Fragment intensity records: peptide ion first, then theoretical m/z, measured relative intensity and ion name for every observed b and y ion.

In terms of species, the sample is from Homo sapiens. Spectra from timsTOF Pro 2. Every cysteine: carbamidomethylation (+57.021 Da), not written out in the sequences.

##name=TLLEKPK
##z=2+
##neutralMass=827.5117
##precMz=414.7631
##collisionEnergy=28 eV
mass/charge, rel. int. [%], label
244.166, 58, y2
328.223, 59, b3
372.261, 26, y3
501.303, 58, y4
614.387, 100, y5
727.471, 22, y6
END

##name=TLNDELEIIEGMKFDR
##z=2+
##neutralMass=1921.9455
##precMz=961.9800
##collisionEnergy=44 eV
mass/charge, rel. int. [%], label
215.139, 31, b2
290.146, 23, y2
329.182, 33, b3
437.214, 50, y3
444.209, 85, b4
565.309, 45, y4
573.251, 62, b5
686.336, 36, b6
696.350, 35, y5
753.371, 100, y6
815.378, 68, b7
882.414, 65, y7
928.462, 26, b8
995.498, 96, y8
1041.546, 11, b9
1108.582, 68, y9
1170.589, 18, b10
1227.610, 29, b11
1237.625, 63, y10
1350.709, 48, y11
1358.651, 23, b12
1479.751, 27, y12
1594.778, 18, y13
1633.814, 6, b14
END

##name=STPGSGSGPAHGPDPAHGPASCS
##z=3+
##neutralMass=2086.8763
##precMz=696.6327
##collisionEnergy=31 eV
mass/charge, rel. int. [%], label
521.202, 17, y5
576.741, 57, y12++
578.224, 100, y6
645.270, 81, y13++
757.826, 33, y16++
829.852, 17, y18++
873.368, 84, y19++
883.373, 35, y9
950.406, 54, y21++
1289.533, 60, y13
END

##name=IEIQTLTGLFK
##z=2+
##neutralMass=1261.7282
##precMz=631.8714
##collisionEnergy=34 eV
mass/charge, rel. int. [%], label
243.134, 30, b2
294.181, 33, y2
464.287, 50, y4
484.277, 29, b4
565.334, 11, y5
585.324, 42, b5
678.419, 37, y6
779.466, 27, y7
907.525, 100, y8
1020.609, 87, y9
1149.651, 27, y10
END